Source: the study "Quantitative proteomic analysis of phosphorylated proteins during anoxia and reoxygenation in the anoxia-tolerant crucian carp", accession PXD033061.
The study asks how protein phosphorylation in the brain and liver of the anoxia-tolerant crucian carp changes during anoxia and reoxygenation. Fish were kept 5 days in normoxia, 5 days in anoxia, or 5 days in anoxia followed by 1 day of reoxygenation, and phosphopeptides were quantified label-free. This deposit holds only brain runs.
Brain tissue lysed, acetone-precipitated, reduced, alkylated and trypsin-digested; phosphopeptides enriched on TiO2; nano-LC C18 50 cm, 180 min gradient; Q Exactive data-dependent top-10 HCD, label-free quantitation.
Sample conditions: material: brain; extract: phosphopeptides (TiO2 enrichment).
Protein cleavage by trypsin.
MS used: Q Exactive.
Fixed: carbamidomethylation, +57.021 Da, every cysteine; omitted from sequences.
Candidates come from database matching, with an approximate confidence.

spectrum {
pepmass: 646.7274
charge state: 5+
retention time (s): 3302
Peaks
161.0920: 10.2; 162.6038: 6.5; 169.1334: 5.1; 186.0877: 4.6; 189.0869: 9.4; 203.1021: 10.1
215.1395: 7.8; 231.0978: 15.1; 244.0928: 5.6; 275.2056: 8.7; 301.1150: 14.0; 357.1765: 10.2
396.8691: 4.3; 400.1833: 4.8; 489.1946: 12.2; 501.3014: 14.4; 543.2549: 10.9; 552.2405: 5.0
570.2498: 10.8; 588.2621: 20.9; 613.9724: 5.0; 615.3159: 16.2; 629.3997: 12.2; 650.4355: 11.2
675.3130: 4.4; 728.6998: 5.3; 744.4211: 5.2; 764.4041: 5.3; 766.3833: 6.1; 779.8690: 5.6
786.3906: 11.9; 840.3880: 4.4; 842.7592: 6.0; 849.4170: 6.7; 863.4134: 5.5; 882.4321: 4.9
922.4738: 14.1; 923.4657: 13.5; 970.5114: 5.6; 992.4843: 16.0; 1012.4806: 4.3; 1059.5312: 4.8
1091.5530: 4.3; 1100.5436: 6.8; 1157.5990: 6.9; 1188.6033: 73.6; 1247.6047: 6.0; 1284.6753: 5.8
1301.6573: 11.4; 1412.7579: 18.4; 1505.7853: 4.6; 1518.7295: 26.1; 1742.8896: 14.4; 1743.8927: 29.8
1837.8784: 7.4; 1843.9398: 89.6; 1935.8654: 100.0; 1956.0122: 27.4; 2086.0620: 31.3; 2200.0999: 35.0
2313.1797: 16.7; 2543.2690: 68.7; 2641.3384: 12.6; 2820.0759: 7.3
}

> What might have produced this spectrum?
1) STDGQVVTELNEITTNDKPKAEDDKPEKK, probability 0.99

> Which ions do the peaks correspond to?
161.0920 a2, 186.0877 internal-GQ, 189.0869 b2, 203.1021 internal-TT, 215.1395 internal-IT, 231.0978 internal-TE, 244.0928 internal-NE, 275.2056 y2, 301.1150 internal-DGQ, 357.1765 internal-ELN, 400.1833 internal-DGQV, 489.1946 b5, 501.3014 y4, 570.2498 b6-H2O, 588.2621 b6, 615.3159 y16+++, 629.3997 y5, 744.4211 y6, 764.4041 y13++, 922.4738 y16++, 970.5114 y17-NH3++, 1012.4806 b10-H2O, 1059.5312 y9, 1091.5530 y19-H2O++, 1100.5436 y19++, 1284.6753 y11, 1412.7579 y12, 1742.8896 y15, 1743.8927 y15 M+1, 1843.9398 y16, 2086.0620 y18, 2200.0999 y19, 2313.1797 y20, 2543.2690 y22

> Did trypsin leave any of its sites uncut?
Yes; the enzyme missed 2, after K20 and K28.

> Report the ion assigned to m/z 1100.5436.
The signal at m/z 1100.5436 is annotated y19++: the last 19 residues (NEITTNDKPKAEDDKPEKK), charge 2+.